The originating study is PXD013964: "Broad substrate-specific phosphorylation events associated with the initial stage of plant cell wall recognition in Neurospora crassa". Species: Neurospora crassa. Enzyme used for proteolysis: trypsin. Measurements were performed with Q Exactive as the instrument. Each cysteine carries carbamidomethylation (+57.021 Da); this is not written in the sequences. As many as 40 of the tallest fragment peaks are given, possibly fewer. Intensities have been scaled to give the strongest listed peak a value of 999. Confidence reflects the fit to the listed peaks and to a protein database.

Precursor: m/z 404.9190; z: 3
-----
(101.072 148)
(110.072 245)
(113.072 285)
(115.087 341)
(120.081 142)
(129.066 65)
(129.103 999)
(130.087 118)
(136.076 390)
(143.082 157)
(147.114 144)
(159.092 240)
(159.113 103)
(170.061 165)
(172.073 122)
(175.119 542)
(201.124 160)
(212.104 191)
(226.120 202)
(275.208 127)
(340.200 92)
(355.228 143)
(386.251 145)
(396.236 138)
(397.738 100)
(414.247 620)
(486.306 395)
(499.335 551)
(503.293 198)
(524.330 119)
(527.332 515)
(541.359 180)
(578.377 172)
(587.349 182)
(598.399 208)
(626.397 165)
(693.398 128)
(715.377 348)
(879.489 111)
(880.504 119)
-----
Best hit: RGISIVTPNKK
Confidence in the match: 99%
Calculated mass: 1211.7350 Da | Matched intensity: 46% | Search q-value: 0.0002 | Protein: Homoserine dehydrogenase (NCU03935, Q7RZC2) | Residues: 111-121
Explained peaks: 147.11 y1, 275.21 y2, 486.31 y4, 587.35 y5, 414.25 b4, 527.33 b5, 626.40 b6, 129.10 y1-H2O, 130.09 y1-NH3, 396.24 b4-H2O, 355.23 b7-H2O++, 386.25 a4, 499.34 a5, 340.20 internal PNK